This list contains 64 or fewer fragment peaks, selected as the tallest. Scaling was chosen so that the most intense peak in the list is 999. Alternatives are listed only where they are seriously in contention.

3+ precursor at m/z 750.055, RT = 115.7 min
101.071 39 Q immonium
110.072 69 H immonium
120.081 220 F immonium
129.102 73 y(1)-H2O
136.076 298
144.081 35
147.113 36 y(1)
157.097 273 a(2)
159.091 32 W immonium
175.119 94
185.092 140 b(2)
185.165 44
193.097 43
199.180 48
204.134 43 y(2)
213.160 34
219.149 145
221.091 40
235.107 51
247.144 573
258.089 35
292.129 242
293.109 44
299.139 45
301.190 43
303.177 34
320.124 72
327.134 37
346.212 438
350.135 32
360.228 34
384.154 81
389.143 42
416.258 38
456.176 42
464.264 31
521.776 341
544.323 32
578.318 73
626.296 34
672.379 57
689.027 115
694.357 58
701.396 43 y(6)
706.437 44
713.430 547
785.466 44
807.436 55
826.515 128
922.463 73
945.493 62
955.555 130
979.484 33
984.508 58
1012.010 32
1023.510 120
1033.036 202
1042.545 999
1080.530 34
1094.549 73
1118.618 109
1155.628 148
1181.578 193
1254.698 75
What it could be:
1. SPPPAQAWLFSDHLIQQQGK, possible
Observed mass: 2247.143 Da
Probable co-eluting peptide: VFVLPC[Carbamidomethyl]IQQIQR (2+), giving y(1) = 175.119 | b(2) = 247.144 | y(2) = 303.177 | b(3) = 346.212 | y(4) = 544.323 | y(5) = 672.379 | y(6) = 785.466 | y(7) = 945.493 | y(8) = 1042.545 | y(9) = 1155.628 | y(10) = 1254.698

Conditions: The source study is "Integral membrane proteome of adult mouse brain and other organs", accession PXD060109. Sample species: Mus musculus. Recorded for this sample: genotype: wild type; material: bladder; extract: integral membrane fraction (carbonate-extracted); time: adult. Enzyme used for proteolysis: trypsin.